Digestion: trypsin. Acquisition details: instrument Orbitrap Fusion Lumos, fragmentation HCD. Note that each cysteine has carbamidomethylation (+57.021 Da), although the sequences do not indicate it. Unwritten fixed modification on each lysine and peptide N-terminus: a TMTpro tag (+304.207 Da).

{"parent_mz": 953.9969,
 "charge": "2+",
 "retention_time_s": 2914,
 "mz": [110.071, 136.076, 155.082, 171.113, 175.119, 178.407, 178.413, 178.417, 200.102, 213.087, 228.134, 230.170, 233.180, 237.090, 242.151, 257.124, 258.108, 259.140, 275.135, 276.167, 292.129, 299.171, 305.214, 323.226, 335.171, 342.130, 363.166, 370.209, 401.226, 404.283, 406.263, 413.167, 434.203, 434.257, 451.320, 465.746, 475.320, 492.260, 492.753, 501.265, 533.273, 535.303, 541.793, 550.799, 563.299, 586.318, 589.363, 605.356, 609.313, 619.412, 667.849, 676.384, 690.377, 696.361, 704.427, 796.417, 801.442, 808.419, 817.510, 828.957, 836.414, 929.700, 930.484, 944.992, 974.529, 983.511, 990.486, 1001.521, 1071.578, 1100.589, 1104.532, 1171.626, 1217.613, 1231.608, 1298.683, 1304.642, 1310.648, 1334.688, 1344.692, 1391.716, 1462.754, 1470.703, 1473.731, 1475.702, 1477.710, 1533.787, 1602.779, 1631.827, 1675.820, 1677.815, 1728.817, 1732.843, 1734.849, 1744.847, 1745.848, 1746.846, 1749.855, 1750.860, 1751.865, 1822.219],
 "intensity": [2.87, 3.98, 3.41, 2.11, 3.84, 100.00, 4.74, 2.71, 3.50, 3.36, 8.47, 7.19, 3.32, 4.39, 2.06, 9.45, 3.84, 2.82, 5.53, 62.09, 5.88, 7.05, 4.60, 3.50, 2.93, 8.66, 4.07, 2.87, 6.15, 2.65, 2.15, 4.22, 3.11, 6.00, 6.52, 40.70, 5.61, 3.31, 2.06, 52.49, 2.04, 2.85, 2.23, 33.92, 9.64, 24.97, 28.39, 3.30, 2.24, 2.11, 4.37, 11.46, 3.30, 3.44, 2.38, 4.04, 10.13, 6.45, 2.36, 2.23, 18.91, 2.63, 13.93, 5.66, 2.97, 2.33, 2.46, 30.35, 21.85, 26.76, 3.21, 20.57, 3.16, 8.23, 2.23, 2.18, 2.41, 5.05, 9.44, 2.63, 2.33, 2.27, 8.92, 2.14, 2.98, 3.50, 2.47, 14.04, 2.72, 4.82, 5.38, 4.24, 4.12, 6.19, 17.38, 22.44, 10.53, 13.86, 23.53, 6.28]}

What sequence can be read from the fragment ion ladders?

The precursor is at m/z 953.9969, its charge is 2+, and its neutral mass is 1905.979 Da.

y series, read from the C-terminus, starting from water plus a proton (19.018):
y1 175.119: +156.101 = R
y2 276.167: +101.048 = T
y ion 690.377: +414.210 = residues not identified by this step
y ion 974.529: +284.152 = a gap (could be Q + R, in either order)
y ion 1071.578: +97.049 = P
y ion 1231.608: +160.030 = C(+57.02)
y ion 1344.692: +113.084 = L/I
y ion 1473.731: +129.039 = E
MH+ minus the last y ion: 433.26 = E with the terminal +304.21

Reading the b ions from the N-terminus, with a proton (1.007) as the start:
b1 434.257: +433.250 = E with the terminal +304.21
b2 563.299: +129.042 = E
b3 676.384: +113.085 = L/I
b4 836.414: +160.030 = C(+57.02)
b6 990.486: +154.072 = a gap (could be G + P, in either order)
b7 1104.532: +114.046 = N
b8 1217.613: +113.081 = L/I
b9 1304.642: +87.029 = S
b ion 1631.827: +327.185 = residues not identified by this step
The whole peptide (MH+ - H2O) lies 257.15 above the last b ion, matching a gap (could be R + T, in either order)

The complement of y 974.529 lies 57.02 from b 990.486: G

The steps fix EELCPGNLS[gap 327.185]TR, where a mass stands for residues that they leave open. Each L may be isoleucine.

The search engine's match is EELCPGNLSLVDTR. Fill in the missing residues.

LVD weighs 327.179, for the gap of 327.185.
The peptide's calculated mass is 1905.979 Da.

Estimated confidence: confident
Interpreted peaks: y2+ 276.17, y5-NH3+ 586.32, y10+ 1071.58, b4+ 836.41, b12+ 1631.83, b3+ 676.38, b2+ 563.30, y12+ 1344.69, y13+ 1473.73, y11+ 1231.61, a4+ 808.42, b1+ 434.26, parent-H2O++ 944.99, tag ion 305.21, y1+ 175.12, y6+ 690.38, b7+ 1104.53, b8+ 1217.61, y9+ 974.53, a2+ 535.30, y2-NH3+ 259.14, b6+ 990.49, b9+ 1304.64, a1+ 406.26